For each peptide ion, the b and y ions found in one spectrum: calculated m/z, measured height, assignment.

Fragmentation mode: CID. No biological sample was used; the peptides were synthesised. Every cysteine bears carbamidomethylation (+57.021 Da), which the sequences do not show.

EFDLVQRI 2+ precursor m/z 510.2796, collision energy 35
277.118 7 b2
288.203 43 y2
314.711 2 y5++
372.224 6 y6++
392.145 7 b3
416.262 100 y3
444.732 75 b7++
445.758 20 y7++
515.330 17 y4
604.298 11 b5
628.414 10 y5
732.356 6 b6
743.441 17 y6
888.457 16 b7
890.509 10 y7

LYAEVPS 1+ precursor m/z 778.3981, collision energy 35
302.171 1 y3
348.192 1 b3
477.234 6 b4
576.303 100 b5
673.356 3 b6

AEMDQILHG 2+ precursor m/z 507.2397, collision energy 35
201.087 44 b2
213.098 13 y2
220.137 2 y4++
326.182 17 y3
332.127 5 b3
341.680 3 y6++
407.200 43 y7++
439.266 21 y4
447.154 13 b4
469.724 20 b8++
471.721 23 y8++
567.325 13 y5
575.213 8 b5
682.352 36 y6
688.297 10 b6
801.381 16 b7
813.392 100 y7
942.435 1 y8

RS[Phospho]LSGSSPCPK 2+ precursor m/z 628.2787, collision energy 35
244.166 66 y2
324.107 26 b2
404.196 9 y3
501.249 58 y4
506.700 33 b9++
524.223 8 b4
550.228 3 y10++
555.226 10 b10++
581.244 38 b5
588.281 100 y5
668.276 11 b6
675.313 10 y6
732.334 37 y7
755.308 9 b7
819.367 30 y8
852.361 2 b8
932.451 49 y9
1012.392 37 b9
1099.449 7 y10
1109.445 9 b10

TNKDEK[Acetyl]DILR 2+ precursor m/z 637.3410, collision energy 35
216.098 3 b2
288.203 10 y2
343.713 1 y5++
344.193 4 b3
401.287 35 y3
459.220 13 b4
493.743 1 b8++
516.314 17 y4
529.796 100 y8++
550.285 2 b9++
586.817 20 y9++
588.262 10 b5
686.420 27 y5
758.368 7 b6
815.462 39 y6
873.395 26 b7
930.489 91 y7
986.479 6 b8
1058.584 16 y8
1099.563 12 b9

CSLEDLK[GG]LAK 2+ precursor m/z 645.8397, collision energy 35
218.150 15 y2
248.070 18 b2
331.234 35 y3
343.732 10 y5++
361.154 37 b3
401.245 2 y6++
465.766 5 y7++
490.197 22 b4
522.308 20 y8++
537.268 7 b8++
565.824 8 y9++
572.787 6 b9++
573.372 56 y4
605.224 31 b5
686.456 49 y5
718.308 21 b6
801.483 91 y6
930.525 100 y7
960.445 26 b7
1043.609 61 y8
1073.530 22 b8
1130.642 8 y9
1144.567 44 b9